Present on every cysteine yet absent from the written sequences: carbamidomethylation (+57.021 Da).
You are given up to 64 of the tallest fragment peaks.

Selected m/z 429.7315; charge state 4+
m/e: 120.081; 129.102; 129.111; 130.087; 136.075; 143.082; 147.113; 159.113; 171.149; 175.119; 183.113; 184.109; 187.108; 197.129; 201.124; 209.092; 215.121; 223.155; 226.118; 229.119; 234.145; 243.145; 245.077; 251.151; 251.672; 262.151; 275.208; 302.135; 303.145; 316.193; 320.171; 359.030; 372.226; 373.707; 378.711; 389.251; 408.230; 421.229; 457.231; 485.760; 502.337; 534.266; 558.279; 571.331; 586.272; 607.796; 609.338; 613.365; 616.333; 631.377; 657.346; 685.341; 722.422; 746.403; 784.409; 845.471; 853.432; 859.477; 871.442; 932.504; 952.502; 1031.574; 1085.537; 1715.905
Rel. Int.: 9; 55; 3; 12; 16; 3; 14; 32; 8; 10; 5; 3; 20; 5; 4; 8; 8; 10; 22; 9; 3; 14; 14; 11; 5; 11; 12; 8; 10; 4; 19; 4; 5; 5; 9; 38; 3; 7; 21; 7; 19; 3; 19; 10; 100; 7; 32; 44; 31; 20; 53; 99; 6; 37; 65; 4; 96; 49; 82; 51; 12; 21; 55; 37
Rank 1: YRHEVVSVDEINKK - confident
Elemental formula: C75H122N22O24 | Monoisotopic mass: 1714.9002 Da | Bonds covered: 12 of 13 | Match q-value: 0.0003 | Organism: Nematostella vectensis | Observed mass: 1714.897 Da
Peak assignments: 129.102 [y1-H2O+]; 130.087 [y1-NH3+]; 136.075 [immonium Y]; 147.113 [y1+]; 159.113 [internal-VS-CO]; 187.108 [internal-VS]; 229.119 [b3++]; 243.145 [internal-NK]; 245.077 [internal-DE]; 251.672 [y4++]; 275.208 [y2+]; 302.135 [internal-SVD]; 303.145 [b2-NH3+]; 316.193 [y5++]; 320.171 [b2+]; 372.226 [y3-NH3+]; 373.707 [y6++]; 389.251 [y3+]; 457.231 [b3+]; 485.760 [b8++]; 502.337 [y4+]; 534.266 [b9-H2O++]; 558.279 [a4+]; 586.272 [b4+]; 607.796 [b10++]; 613.365 [y5-H2O+]; 631.377 [y5+]; 657.346 [a5+]; 685.341 [b5+]; 746.403 [y6+]; 784.409 [b6+]; 845.471 [y7+]; 853.432 [b7-H2O+]; 871.442 [b7+]; 932.504 [y8+]; 952.502 [b8-H2O+]; 1031.574 [y9+]; 1085.537 [b9+]; 1715.905 [prec+]

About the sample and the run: The sample comes from Nematostella vectensis. Proteolysis was carried out with trypsin. The mass spectrometer was Q Exactive. The peak lists were processed by MaxQuant, which moves fragments of known charge to their 1+ m/z.